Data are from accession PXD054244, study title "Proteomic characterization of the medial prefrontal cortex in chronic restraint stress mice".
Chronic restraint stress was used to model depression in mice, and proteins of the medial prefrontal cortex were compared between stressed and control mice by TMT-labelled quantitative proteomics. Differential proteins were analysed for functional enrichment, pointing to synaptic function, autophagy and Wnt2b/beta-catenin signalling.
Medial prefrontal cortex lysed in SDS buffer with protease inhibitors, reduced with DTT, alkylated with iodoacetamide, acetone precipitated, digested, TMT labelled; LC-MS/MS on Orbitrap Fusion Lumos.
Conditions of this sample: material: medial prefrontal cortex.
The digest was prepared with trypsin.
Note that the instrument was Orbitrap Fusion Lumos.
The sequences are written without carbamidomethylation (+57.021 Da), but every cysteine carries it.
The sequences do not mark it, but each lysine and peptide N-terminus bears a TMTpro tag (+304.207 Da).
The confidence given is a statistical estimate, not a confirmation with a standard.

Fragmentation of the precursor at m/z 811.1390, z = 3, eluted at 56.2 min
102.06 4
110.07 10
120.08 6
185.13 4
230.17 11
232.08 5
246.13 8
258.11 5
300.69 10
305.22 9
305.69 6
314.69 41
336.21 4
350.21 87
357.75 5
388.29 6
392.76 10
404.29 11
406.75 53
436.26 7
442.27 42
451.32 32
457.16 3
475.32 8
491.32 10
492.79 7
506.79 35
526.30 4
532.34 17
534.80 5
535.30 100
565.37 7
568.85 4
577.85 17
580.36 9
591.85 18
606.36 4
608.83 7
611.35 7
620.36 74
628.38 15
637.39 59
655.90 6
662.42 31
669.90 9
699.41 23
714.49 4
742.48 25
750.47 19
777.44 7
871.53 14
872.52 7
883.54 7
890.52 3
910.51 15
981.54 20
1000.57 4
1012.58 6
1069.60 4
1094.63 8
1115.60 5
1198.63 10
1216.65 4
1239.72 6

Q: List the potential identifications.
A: GLGPIEEDTILVIDPNK
Conf.: 0.99

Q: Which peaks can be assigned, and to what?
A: 451.32 -> y_1 | 565.37 -> y_2 | 662.42 -> y_3 | 777.44 -> y_4 | 890.52 -> y_5 | 475.32 -> b_2 | 532.34 -> b_3 | 742.48 -> b_5 | 871.53 -> b_6 | 1000.57 -> b_7 | 1115.60 -> b_8 | 1216.65 -> b_9 | 872.52 -> y_5-H2O | 1198.63 -> b_9-H2O | 714.49 -> a_5 | 102.06 -> immonium E | 305.22 -> cleaved tag
Likely interfering peptide: VSHALAEGLGVIACIGEK (3+), giving 491.32 -> b_2 | 580.36 -> y_2 | 628.38 -> b_3 | 637.39 -> y_3 | 699.41 -> b_4 | 750.47 -> y_4 | 883.54 -> b_6 | 910.51 -> y_5 | 981.54 -> y_6 | 1012.58 -> b_7 | 1069.60 -> b_8 | 1094.63 -> y_7 | 1239.72 -> b_10